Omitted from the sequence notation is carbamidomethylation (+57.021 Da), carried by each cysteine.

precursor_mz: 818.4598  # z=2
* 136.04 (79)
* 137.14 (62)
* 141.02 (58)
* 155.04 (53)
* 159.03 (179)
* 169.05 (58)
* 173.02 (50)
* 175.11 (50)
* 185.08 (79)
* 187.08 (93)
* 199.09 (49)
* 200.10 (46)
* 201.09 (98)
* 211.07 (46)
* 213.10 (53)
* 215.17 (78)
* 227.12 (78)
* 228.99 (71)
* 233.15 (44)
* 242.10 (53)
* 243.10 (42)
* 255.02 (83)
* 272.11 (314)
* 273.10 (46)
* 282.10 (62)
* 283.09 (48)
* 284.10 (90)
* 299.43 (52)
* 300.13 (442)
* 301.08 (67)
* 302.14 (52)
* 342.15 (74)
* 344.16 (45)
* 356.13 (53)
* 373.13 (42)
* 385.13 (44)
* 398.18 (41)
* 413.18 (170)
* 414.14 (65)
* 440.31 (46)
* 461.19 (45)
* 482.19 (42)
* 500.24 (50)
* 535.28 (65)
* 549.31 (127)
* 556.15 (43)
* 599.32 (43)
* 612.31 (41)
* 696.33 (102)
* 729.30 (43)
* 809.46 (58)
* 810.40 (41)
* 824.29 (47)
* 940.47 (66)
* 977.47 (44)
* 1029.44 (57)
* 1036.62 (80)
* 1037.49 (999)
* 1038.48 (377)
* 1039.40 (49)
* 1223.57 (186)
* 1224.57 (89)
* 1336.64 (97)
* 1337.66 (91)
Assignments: 1037.49 y9, 300.13 b2, 1038.48 y9 iso1, 272.11 a2, 1223.57 y10, 413.18 b3, 549.31 y5, 696.33 b5 or y6, 1336.64 y11 or b11-H2O, 1224.57 y10 iso1, 185.08 y1, 414.14 b3 iso1, 385.13 a3, 599.32 b4, 612.31 y10++
Possible identities:
* WLLWPMLFPVAPR[Label:13C(6)15N(4)]: 99%
Modified residues: a heavy SILAC label on R13; Molecular formula: C77[13C]6H120N14[15N]4O14S; Mass error: +1.0 ppm; Intensity explained: 52%; Bonds covered: 5 of 12; Taxon: Homo sapiens; Measured neutral mass: 1634.905 Da

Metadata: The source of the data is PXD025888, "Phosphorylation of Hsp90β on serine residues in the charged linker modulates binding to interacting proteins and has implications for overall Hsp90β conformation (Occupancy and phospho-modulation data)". Organism(s): Homo sapiens. The data come from Orbitrap Fusion. Fragment masses are of low resolution, good to about 0.5 m/z.